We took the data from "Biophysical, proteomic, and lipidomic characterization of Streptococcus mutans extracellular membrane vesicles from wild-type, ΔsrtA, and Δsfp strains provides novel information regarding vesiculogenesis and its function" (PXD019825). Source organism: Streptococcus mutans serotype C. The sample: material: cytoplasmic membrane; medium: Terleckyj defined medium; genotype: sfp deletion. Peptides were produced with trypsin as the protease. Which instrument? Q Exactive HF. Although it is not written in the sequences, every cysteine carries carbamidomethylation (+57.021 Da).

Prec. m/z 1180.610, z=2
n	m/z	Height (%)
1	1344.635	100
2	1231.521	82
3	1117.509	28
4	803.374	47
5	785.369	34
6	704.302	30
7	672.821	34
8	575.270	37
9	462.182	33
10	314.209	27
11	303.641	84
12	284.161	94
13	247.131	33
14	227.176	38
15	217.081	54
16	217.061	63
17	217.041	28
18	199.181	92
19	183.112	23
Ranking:
1. STGDTIEVNAENLLETLSILID (high, 90%)
Modified residues: none; Molecular formula: C101H170N24O40; Matched intensity: 66%; Cleavages seen: 8 of 21; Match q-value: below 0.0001; Source protein: Proline--tRNA ligase (proS, Q8DSJ9); Protein positions: 595-616
Explained peaks: 199.181 LL-CO internal, 217.081 DT internal, 227.176 LL internal, 247.131 y2, 314.209 LSI internal, 462.182 b5, 575.270 b6, 704.302 b7, 785.369 b8-H2O, 803.374 b8, 1117.509 b11, 1231.521 b12, 1344.635 b13